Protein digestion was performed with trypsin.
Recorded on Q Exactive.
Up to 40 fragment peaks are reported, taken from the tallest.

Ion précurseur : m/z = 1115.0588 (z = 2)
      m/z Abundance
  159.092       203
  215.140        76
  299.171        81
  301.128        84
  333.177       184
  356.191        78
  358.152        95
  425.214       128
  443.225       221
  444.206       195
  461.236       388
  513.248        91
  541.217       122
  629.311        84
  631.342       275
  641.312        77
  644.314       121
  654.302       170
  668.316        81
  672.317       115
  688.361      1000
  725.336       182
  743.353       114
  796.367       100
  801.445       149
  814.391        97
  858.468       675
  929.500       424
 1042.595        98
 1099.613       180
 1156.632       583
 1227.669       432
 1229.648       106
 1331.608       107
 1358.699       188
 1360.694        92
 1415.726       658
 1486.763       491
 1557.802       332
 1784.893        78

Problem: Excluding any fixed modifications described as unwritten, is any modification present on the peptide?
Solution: Negative.

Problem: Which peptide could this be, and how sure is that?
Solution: GGWGSGGLAAGMAGGLAGIGGIQGEK
ID confidence: secure

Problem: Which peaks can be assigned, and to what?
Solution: [(159.092, "imm(W)"), (299.171, "internal GIQ"), (301.128, "b3"), (333.177, "y3"), (356.191, "internal GGIQ"), (358.152, "b4"), (443.225, "y4-H2O"), (444.206, "y4-NH3"), (461.236, "y4"), (541.217, "b7-H2O"), (631.342, "y6"), (644.314, "a8"), (654.302, "b8-H2O"), (672.317, "b8"), (688.361, "y7"), (725.336, "b9-H2O"), (743.353, "b9"), (796.367, "b10-H2O"), (801.445, "y8"), (814.391, "b10"), (858.468, "y9"), (929.500, "y10"), (1042.595, "y11"), (1099.613, "y12"), (1156.632, "y13"), (1227.669, "y14"), (1358.699, "y15"), (1415.726, "y16"), (1486.763, "y17"), (1557.802, "y18")]